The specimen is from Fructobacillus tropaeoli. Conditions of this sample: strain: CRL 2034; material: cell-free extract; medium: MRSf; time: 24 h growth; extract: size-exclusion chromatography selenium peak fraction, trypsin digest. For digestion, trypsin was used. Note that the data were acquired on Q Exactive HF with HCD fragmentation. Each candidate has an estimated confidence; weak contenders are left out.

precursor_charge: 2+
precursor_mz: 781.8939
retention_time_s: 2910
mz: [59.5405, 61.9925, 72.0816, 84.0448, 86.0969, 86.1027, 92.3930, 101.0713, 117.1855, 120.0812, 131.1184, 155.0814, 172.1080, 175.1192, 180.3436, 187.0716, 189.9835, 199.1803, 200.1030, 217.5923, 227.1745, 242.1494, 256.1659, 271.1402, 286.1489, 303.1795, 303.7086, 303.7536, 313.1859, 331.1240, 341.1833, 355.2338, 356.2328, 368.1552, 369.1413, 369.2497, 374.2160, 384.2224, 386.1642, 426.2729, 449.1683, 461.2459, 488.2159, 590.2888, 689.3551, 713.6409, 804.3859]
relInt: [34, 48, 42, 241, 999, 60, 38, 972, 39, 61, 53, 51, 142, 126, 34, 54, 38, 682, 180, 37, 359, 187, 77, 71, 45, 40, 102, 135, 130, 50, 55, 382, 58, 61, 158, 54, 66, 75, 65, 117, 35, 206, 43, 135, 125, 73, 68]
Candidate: LLQAADFDVESAQR (almost certain)
Molecular formula: C67H107N19O24; Calculated monoisotopic mass: 1561.7736 Da; Precursor mass error: -0.2 ppm; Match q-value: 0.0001; Source protein: ATP-dependent Clp protease ATP-binding subunit ClpX (clpX, A0A3F3GX74); Precursor neutral mass: 1561.773 Da
Ions assigned:
m/z 72.08: immonium V
m/z 84.04: immonium E-H2O
m/z 86.10: immonium L/I
m/z 101.07: immonium Q
m/z 120.08: immonium F
m/z 172.11: internal QA-CO
m/z 175.12: y1
m/z 187.07: internal AD
m/z 199.18: a2
m/z 200.10: internal QA
m/z 227.17: b2
m/z 242.15: internal LQ
m/z 271.14: internal QAA
m/z 286.15: y2-NH3
m/z 303.18: y2
m/z 313.19: internal LQA
m/z 355.23: b3
m/z 374.22: y3
m/z 384.22: internal LQAA
m/z 386.16: internal QAAD
m/z 426.27: b4
m/z 449.17: internal ADFD
m/z 461.25: y4
m/z 590.29: y5
m/z 689.36: y6
m/z 804.39: y7